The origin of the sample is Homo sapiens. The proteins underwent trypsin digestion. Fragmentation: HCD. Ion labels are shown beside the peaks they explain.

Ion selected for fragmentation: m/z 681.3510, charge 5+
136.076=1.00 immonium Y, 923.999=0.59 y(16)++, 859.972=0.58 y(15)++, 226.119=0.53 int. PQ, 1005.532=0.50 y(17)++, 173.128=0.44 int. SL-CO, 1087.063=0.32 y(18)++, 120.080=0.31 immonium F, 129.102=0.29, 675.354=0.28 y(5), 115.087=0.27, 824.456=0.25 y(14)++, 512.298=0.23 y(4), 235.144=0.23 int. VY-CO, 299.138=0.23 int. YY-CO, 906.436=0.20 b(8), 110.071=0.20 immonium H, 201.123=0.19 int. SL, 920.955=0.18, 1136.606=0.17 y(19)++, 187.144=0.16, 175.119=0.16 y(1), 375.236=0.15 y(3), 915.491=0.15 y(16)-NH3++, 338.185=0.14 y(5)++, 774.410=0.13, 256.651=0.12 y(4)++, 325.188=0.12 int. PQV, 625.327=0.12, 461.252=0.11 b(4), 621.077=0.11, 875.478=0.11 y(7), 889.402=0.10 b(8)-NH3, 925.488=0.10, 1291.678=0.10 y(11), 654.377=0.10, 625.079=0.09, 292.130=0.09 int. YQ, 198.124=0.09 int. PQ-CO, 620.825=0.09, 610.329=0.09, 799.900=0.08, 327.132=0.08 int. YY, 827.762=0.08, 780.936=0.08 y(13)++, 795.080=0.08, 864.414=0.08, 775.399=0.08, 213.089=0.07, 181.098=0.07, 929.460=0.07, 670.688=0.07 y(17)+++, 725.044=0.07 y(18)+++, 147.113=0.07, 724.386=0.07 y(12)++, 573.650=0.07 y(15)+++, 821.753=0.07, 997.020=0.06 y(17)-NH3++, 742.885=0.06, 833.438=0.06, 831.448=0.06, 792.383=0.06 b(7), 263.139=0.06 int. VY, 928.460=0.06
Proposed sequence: ANKFTETNPQVYYQASLRPYGVTVYHSLR
Estimated probability: 0.99
PTMs: none
Chemical formula: C155H232N42O45
Theoretical neutral mass: 3401.7157 Da
Bond coverage: 17 of 28
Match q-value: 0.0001
Species: Homo sapiens